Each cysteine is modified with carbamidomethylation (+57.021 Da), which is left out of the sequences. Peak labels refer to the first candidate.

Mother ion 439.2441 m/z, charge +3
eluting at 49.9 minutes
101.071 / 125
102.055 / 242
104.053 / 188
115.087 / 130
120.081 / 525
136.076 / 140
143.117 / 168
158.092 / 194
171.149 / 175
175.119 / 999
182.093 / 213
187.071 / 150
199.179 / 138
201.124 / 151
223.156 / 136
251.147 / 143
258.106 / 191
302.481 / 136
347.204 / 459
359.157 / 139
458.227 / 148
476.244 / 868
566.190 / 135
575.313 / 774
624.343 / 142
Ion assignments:
175.119: y1
476.244: y4
575.313: y5
347.204: y3
102.055: imm(E)
158.092: y1-17
201.124: b2
187.071: internal GE
458.227: b5
624.343: b7-18
359.157: internal TGEA
Peptide call: VTGEALAVVETAR
Assignment confidence: 99%
PTMs: none | Molecular formula: C56H98N16O20 | Calculated monoisotopic mass: 1314.7143 Da | Share of listed intensity explained: 63% | Neutral mass: 1314.710 Da | Residues whose order the peaks leave open: V1-T2, G3-A5, L6-V8, T11-A12

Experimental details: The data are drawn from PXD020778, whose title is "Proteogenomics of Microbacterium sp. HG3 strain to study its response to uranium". The specimen is from Microbacterium sp. Sample conditions: strain: HG3. Protease used: trypsin. Measured on Q Exactive HF.